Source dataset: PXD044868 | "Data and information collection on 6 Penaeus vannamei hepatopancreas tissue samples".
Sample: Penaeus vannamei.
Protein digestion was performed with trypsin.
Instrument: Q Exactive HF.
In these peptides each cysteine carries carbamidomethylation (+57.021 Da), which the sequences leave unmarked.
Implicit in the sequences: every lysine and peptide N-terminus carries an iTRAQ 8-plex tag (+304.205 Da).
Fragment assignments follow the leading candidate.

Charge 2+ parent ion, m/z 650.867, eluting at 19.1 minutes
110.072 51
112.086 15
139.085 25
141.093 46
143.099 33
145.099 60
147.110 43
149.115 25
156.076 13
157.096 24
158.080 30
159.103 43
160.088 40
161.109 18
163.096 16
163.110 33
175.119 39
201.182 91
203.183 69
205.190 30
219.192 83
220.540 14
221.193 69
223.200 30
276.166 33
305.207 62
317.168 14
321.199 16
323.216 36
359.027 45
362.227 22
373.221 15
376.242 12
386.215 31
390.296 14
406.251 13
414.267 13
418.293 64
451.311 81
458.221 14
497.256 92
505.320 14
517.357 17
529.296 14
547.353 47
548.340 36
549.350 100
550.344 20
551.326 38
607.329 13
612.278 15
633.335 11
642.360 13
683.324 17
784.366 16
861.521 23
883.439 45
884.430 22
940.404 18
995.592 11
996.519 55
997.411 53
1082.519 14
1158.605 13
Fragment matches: 110.072 = immonium H; 112.086 = immonium R-NH3; 175.119 = y1; 390.296 = a1; 418.293 = b1; 497.256 = y4; 517.357 = b2; 612.278 = y5; 642.360 = precursor-NH3 2+; 784.366 = y7; 883.439 = y8
Match: IVATN(deam)QHGR [probable, 95%]
Mods: deamidation on N5
Formula: C48[13C]7H93N18[15N]O17
Monoisotopic mass: 1299.7202 Da
Cleavages seen: 5 of 8
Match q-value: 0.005
Source protein: Projectin (C7M84_009914, A0A423T5F8)
Protein's organism: Penaeus vannamei
Precursor neutral mass: 1299.719 Da